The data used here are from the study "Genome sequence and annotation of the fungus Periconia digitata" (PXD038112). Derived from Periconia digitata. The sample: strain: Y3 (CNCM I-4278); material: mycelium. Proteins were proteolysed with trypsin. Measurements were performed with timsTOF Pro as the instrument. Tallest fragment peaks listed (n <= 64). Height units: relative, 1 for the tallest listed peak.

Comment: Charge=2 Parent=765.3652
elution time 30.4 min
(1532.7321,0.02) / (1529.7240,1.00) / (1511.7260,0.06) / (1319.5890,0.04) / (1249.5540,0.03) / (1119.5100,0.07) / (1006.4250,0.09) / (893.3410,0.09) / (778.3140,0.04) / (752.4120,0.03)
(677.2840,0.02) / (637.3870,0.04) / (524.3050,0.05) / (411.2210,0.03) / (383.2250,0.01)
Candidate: PLAELLDTEEEDR (confidence 99%)
Modifications: none; Elemental formula: C64H104N16O27; Calculated mass: 1528.7257 Da; Error: -6.4 ppm; Explained intensity: 92%; Backbone bonds with an ion: 5 of 12; From protein: DM2 domain-containing protein (PDIGIT_LOCUS3611, A0A9W4UAA6); Protein positions: 285-297
Assignments: {"1529.72": "prec", "893.34": "y_7", "1006.43": "y_8", "1119.51": "y_9", "524.31": "b_5", "778.31": "y_6", "1319.59": "y_11", "637.39": "b_6", "411.22": "b_4", "752.41": "b_7", "383.23": "a_4"}